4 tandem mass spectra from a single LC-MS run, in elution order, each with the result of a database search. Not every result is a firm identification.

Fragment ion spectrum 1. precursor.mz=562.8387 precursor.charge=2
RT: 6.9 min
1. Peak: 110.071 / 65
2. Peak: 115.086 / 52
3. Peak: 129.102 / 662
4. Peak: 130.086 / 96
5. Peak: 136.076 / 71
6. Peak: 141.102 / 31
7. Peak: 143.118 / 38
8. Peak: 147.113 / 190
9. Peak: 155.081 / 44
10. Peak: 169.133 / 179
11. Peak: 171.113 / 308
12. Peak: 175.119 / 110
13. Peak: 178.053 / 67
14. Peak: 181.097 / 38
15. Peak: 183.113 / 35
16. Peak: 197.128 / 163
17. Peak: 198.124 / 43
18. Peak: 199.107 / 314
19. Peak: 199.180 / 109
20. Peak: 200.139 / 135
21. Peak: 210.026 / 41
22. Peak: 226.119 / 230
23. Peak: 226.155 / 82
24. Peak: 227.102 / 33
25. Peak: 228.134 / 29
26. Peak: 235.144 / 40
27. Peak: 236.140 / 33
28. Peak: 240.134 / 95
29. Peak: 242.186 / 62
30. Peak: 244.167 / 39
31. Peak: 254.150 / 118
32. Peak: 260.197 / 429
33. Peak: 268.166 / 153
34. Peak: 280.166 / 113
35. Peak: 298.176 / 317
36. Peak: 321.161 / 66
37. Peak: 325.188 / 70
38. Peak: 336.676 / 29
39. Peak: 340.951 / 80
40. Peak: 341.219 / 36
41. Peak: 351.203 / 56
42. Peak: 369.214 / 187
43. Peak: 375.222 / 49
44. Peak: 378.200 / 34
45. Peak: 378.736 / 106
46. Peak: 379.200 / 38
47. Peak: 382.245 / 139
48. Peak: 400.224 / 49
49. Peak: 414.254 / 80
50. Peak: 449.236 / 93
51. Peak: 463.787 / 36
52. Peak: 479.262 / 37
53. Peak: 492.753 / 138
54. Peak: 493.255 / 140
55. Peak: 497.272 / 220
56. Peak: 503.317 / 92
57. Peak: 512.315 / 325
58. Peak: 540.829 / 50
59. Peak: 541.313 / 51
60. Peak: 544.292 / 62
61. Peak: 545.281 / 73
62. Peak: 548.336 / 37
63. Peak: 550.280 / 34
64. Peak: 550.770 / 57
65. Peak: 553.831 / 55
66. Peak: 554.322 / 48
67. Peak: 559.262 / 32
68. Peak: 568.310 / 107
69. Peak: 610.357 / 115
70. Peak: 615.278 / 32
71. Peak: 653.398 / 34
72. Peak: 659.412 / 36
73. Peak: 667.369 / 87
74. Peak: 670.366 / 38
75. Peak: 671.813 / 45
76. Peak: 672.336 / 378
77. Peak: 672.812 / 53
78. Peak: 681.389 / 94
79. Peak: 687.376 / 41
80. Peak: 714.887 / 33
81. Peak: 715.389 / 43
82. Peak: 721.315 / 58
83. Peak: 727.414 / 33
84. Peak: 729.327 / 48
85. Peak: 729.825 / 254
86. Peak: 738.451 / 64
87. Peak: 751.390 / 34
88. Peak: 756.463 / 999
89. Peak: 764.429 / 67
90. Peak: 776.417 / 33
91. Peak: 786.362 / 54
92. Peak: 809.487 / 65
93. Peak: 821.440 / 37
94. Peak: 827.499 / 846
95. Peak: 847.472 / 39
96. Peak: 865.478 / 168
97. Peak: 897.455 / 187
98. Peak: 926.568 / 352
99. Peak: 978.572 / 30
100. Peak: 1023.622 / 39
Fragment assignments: y1-H2O 129.102, y1-NH3 130.086, y1 147.113, int PV-CO 169.133, a2 171.113, b2-H2O 181.097, int PV 197.128, b2 199.107, int PK(+27.99)-CO 226.155, y2-H2O 242.186, int PK(+27.99) 254.150, y2 260.197, int PVA 268.166, b3-H2O 280.166, b3 298.176, int APK(+27.99) 325.188, a4 341.219, b4-H2O 351.203, b4 369.214, y3 375.222, y6^2 378.736, int PK(+27.99)K 382.245, y7^2 414.254, y8^2 463.787, int PK(+27.99)KD 497.272, y4 503.317, y9^2 512.315, prec-H2O^2 553.831, prec-NH3^2 554.322, int PK(+27.99)KDL 610.357, y5 659.412, y6-H2O 738.451, y6 756.463, y7-H2O 809.487, y7 827.499, b8-H2O 847.472, b8 865.478, y8 926.568, b9 978.572, y9 1023.622
Best match: TPVAPK(+27.99)KDLK
Confidence in the match: 85%
Also possible: TPVAPKK(+27.99)DLK 5%
Precursor error: +2.4 ppm | Explained intensity: 64% | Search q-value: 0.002

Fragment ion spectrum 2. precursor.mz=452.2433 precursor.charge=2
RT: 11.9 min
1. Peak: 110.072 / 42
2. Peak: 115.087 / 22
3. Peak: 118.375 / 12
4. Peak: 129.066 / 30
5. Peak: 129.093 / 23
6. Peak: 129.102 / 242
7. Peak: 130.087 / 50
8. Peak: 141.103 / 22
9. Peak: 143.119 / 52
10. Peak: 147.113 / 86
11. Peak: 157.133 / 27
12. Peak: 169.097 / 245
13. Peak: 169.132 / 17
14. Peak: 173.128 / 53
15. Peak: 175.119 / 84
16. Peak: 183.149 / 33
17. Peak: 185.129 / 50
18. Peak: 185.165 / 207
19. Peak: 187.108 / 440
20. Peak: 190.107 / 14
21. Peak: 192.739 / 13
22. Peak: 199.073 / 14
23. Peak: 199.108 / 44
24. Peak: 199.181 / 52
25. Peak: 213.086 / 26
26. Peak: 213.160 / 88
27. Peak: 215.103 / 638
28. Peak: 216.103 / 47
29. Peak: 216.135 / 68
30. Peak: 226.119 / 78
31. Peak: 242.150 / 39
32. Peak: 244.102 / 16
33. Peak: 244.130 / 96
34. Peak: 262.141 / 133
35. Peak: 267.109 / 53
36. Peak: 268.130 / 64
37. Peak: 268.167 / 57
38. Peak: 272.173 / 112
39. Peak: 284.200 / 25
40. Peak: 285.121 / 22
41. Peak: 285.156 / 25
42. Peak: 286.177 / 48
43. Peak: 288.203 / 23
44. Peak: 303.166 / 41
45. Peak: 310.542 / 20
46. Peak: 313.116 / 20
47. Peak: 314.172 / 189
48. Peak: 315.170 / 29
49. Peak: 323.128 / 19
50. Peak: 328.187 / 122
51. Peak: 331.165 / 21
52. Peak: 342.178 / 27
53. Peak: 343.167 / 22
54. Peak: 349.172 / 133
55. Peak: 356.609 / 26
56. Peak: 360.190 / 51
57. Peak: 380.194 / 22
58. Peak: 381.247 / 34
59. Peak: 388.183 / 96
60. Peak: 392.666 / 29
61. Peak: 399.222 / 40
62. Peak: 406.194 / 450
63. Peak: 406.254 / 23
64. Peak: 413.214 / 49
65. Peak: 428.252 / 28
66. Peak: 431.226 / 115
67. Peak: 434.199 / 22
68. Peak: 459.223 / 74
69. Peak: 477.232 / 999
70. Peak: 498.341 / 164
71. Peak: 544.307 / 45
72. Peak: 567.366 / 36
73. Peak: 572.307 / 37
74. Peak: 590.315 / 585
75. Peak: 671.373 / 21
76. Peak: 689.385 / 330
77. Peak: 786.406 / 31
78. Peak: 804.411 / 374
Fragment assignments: int AG 129.066, y1-H2O 129.102, y1-NH3 130.087, y1 147.113, int IA-CO 157.133, int IA 185.129, int VI-CO 185.165, a2 187.108, int VI 213.160, b2 215.103, int IAG 242.150, y2-H2O 244.130, y2 262.141, int VIA 284.200, a3 286.177, b3 314.172, int DVI 328.187, y3-H2O 331.165, y3 349.172, y4-H2O 388.183, int DVIA 399.222, y4 406.194, y5-H2O 459.223, y5 477.232, y6-H2O 572.307, y6 590.315, y7-H2O 671.373, y7 689.385, y8-H2O 786.406, y8 804.411
Best match: VDVIAGSS(+27.99)K
Confidence in the match: 85%
Precursor error: +1.3 ppm | Explained intensity: 73% | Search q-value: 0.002

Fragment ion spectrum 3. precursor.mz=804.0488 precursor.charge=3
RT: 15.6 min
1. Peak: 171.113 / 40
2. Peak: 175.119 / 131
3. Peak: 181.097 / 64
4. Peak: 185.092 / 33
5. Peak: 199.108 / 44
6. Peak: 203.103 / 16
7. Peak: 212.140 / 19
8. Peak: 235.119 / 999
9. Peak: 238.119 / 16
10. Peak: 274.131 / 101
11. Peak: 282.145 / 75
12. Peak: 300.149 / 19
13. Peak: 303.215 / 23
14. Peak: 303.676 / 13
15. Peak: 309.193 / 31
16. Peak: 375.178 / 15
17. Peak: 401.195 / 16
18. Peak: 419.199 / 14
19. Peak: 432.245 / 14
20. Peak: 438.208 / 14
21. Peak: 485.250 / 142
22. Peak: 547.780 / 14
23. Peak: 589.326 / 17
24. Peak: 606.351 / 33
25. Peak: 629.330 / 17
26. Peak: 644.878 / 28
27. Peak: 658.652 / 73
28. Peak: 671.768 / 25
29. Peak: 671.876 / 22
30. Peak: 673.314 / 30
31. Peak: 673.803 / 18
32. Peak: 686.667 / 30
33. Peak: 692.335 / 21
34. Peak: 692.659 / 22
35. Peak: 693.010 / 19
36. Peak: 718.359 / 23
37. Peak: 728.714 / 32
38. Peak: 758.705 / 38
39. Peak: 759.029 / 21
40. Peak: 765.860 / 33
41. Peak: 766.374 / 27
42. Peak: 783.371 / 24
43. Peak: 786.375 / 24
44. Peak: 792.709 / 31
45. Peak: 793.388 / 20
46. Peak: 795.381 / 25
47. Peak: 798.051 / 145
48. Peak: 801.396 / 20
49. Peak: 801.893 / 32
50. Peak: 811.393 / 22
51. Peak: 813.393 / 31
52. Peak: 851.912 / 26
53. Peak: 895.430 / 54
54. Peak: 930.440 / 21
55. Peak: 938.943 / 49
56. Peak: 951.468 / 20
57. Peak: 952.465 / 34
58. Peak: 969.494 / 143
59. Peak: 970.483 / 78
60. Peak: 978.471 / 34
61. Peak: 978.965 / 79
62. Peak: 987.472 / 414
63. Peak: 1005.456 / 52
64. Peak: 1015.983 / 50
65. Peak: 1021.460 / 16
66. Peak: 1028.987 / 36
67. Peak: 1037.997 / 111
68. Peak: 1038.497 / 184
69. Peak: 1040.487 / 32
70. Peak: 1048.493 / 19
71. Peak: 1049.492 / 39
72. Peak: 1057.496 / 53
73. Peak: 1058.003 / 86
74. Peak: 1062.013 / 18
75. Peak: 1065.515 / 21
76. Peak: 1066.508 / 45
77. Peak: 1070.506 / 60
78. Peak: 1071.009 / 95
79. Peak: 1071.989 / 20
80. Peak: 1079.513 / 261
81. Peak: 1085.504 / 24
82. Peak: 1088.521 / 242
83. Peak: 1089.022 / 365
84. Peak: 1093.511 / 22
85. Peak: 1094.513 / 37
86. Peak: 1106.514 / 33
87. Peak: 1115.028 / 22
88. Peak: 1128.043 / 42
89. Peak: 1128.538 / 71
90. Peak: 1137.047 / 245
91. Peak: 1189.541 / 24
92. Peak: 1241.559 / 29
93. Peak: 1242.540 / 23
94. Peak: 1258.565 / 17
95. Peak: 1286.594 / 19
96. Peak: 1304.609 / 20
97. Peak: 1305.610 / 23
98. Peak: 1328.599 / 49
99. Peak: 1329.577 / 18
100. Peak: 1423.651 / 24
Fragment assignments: int PT-CO 171.113, y1 175.119, int PT-H2O 181.097, int PS 185.092, int PT 199.108, int TT 203.103, b2 235.119, y4^2 303.676, b4-H2O 419.199, y7^2 485.250, y4-NH3 589.326, y4 606.351, int PSSTAK(+57.02) 629.330, y11^2 673.314, y18^3 692.335, y5-NH3 718.359, prec-H2O^3 798.051, y13^2 801.396, y13^2 13C 801.893, y14^2 851.912, y15^2 895.430, y16-NH3^2 930.440, y16^2 938.943, y7-NH3 952.465, y7 969.494, y17-H2O^2 978.471, y17-NH3^2 978.965, y17^2 987.472, y18-H2O^2 1028.987, y18^2 1037.997, y18^2 13C 1038.497, y8-H2O 1066.508, y19-H2O^2 1079.513, y19^2 1088.521, y19^2 13C 1089.022, y20-H2O^2 1128.043, y20-NH3^2 1128.538, y20^2 1137.047, y10-NH3 1241.559, y11-NH3 1328.599, b14-H2O 1423.651
Best match: HPTTPSSTAK(+57.02)SSSDSFEQFRR
Confidence in the match: 75%

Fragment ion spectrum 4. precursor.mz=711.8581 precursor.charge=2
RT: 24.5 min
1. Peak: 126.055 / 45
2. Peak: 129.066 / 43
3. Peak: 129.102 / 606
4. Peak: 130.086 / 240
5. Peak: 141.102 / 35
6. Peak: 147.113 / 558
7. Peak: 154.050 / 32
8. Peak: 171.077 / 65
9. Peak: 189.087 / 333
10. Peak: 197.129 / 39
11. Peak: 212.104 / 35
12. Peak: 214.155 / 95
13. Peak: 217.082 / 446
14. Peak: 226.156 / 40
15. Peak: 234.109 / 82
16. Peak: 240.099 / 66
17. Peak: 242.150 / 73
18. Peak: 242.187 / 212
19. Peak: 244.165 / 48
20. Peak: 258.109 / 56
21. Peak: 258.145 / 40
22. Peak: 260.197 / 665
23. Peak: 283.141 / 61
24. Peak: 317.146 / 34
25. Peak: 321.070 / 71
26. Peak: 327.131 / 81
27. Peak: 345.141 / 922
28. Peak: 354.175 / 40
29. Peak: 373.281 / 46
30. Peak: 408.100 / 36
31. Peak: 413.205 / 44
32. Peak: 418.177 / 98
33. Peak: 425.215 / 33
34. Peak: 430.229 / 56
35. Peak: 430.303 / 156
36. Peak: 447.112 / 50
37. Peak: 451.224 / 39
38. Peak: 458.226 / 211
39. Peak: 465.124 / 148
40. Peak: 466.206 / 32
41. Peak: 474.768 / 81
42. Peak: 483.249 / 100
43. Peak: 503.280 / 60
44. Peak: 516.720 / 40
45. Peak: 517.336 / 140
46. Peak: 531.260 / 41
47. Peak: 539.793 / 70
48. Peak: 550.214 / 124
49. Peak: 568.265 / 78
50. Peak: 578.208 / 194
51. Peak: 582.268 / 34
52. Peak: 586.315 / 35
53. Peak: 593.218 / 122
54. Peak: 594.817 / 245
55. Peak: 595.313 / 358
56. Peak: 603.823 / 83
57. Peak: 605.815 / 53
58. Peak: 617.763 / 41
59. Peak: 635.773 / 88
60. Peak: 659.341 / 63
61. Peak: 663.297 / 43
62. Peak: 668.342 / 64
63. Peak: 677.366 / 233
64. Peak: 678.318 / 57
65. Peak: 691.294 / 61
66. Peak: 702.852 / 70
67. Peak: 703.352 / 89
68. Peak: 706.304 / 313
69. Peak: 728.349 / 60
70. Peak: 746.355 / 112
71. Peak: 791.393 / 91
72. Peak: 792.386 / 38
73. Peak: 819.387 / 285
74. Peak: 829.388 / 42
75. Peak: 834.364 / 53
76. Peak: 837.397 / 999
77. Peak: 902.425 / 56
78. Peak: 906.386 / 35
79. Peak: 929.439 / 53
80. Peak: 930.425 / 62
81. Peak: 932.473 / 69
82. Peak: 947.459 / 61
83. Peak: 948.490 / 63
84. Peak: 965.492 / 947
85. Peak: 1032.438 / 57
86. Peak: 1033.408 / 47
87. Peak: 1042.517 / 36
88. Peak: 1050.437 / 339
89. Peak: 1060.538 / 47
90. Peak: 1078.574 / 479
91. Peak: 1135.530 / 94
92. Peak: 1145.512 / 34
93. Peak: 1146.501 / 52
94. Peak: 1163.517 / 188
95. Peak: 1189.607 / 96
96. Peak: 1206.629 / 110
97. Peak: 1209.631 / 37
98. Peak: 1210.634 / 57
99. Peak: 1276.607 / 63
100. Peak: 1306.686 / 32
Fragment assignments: y1-H2O 129.102, y1-NH3 130.086, y1 147.113, a2 189.087, int QL-CO 214.155, b2 217.082, int EQ-H2O 240.099, int QL 242.150, y2-H2O 242.187, int EQ 258.109, int SGI 258.145, y2 260.197, a3 317.146, int C(+57.02)C(+57.02) 321.070, b3-H2O 327.131, b3 345.141, y3 373.281, int C(+57.02)C(+57.02)S 408.100, int C(+57.02)SGI 418.177, a4 430.229, y4 430.303, b4 458.226, int C(+57.02)C(+57.02)SG 465.124, y8^2 483.249, b9-H2O^2 516.720, y5 517.336, y9^2 539.793, b10^2 582.268, b5 586.315, y10-H2O^2 594.817, y10-NH3^2 595.313, y10^2 603.823, y11-H2O^2 659.341, y11^2 668.342, y6 677.366, prec-H2O^2 702.852, prec-NH3^2 703.352, b6-H2O 728.349, b6 746.355, y7-H2O 819.387, y7 837.397, b7 906.386, y8 965.492, b9-NH3 1033.408, b9 1050.437, y9 1078.574, a10 1135.530, b10-H2O 1145.512, b10-NH3 1146.501, b10 1163.517, y10-NH3 1189.607, y10 1206.629, b11 1276.607
Best match: SEQLKC(+57.02)C(+57.02)SGILK
Confidence in the match: 99%
Precursor error: +0.7 ppm | Explained intensity: 78% | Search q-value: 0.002 | Cleavage: one end was not made by the enzyme

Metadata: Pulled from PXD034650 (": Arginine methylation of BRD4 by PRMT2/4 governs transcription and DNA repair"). Biological source: Homo sapiens. The study asks how PRMT2/4-mediated arginine methylation regulates BRD4 in transcription and DNA repair. Myc-BRD4 expressed in HEK293T cells was immunoprecipitated, gel-separated and digested to map arginine methylation sites by LC-MS/MS. Sample details: strain: HEK293T; material: Myc-BRD4 immunoprecipitate gel band; genotype: overexpression of Myc-BRD4. The sample was digested using trypsin. MS/MS on Orbitrap Fusion Lumos, fragmentation by HCD.